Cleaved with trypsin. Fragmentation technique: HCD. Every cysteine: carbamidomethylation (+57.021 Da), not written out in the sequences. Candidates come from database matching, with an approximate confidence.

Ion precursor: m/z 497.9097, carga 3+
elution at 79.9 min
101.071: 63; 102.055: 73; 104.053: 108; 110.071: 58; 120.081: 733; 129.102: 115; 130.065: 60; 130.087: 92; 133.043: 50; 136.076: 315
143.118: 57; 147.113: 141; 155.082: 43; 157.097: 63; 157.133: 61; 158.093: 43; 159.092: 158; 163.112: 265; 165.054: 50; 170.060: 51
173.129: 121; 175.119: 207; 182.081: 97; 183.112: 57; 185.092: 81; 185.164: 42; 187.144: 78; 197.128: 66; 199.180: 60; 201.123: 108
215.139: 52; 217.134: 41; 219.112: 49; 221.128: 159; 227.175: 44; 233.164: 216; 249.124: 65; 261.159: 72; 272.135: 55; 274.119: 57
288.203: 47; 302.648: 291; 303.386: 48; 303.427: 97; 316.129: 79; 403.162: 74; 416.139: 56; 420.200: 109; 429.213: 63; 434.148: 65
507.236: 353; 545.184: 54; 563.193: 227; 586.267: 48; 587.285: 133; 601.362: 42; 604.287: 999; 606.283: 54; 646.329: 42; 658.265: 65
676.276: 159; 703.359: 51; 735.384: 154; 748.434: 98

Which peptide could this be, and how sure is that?
CSWEILVPSMNR (prob. 99%)

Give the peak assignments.
ion	m/z
y5	604.287
y4	507.236
y5^2+	302.648
b4	563.193
y1	175.119
b5	676.276
W immonium	159.092
y3	420.200
M immonium	104.053
int. PS	185.092
int. WE	316.129
int. SWE	403.162
E immonium	102.055
int. VP	197.128
b3	434.148
b5-H2O	658.265
int. PS-CO	157.097
int. WEI	429.213
int. IL-CO	199.180
int. SW	274.119
b3-H2O	416.139
y2-NH3	272.135
b4-H2O	545.184
y6	703.359
a1	133.043
int. IL	227.175
y1-NH3	158.093